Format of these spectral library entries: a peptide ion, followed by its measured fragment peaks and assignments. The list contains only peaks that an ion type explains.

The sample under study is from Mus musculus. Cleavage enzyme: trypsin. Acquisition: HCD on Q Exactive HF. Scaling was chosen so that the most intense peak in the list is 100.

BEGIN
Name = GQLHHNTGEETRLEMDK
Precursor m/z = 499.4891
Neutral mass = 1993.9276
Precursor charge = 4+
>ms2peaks
780.360:63 y13^2
771.852:17 y13-NH3^2
771.352:13 b7-NH3
711.828:36 y12^2
703.322:12 y12-NH3^2
654.805:31 y11^2
635.297:21 y5
604.285:81 y10^2
603.958:23 y15^3
575.777:13 y9^2
573.288:11 b5
566.262:42 y14^3
520.910:27 y13^3 13C
520.578:23 y13^3
511.253:28 y8^2
495.488:18 parent-NH3^4 13C
495.238:14 parent-NH3^4
446.731:50 y7^2
394.695:12 b7^2
393.183:20 y3
388.209:13 int LHH
275.126:14 int HH
262.141:27 y2
252.109:20 int HN
251.151:64 int LH
223.156:15 int LH-CO
186.087:100 b2
169.061:54 b2-NH3
147.113:79 y1
130.086:70 y1-NH3
129.102:64 y1-H2O
110.072:95 immonium H
104.053:16 immonium M
102.055:18 immonium E
END
Confidence: confident

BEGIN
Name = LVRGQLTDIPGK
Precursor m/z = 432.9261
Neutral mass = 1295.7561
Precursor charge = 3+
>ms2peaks
883.492:18 b8
667.422:10 b6
630.342:14 y6
554.343:34 b5
529.297:12 y5
526.346:11 a5
414.272:10 y4
301.187:100 y3
204.134:27 y2
186.124:13 y2-H2O
185.166:10 a2
147.113:41 y1
130.086:31 y1-NH3
129.102:57 y1-H2O
101.072:13 immonium Q
END
Confidence: confident

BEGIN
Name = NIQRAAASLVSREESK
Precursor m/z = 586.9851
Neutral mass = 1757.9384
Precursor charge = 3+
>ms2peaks
1034.542:12 y9
947.520:14 y8
925.518:25 b9
834.431:51 y7
812.436:41 b8
806.923:30 b15^2
798.422:14 b15-H2O^2 13C
797.919:12 b15-H2O^2
795.418:10 b8-NH3
794.426:22 b8-H2O
766.410:35 y14^2
763.406:100 b14^2
757.901:13 y14-NH3^2
735.362:49 y6
725.401:25 b7
718.341:8 y6-NH3
717.354:11 y6-H2O
698.888:16 b13^2
654.365:15 b6
581.315:40 parent-NH3^3
580.983:26 parent-H2O^3
517.777:12 y9^2
474.261:11 y8^2
417.719:17 y7^2
397.717:12 b8-H2O^2
327.688:11 b6^2
234.145:64 y2
228.135:11 b2
216.133:10 y2-H2O
200.139:44 a2
147.113:42 y1
130.086:30 y1-NH3
129.102:43 y1-H2O
101.071:9 immonium Q
END
Confidence: confident